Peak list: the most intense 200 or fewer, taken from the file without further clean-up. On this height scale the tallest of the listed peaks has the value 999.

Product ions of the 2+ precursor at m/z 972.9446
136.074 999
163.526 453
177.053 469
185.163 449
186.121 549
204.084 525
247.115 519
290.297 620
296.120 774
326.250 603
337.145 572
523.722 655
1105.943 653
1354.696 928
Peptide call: unassigned
Precursor neutral mass: 1943.875 Da

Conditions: The digesting enzyme was trypsin. Precursor fragmentation: HCD.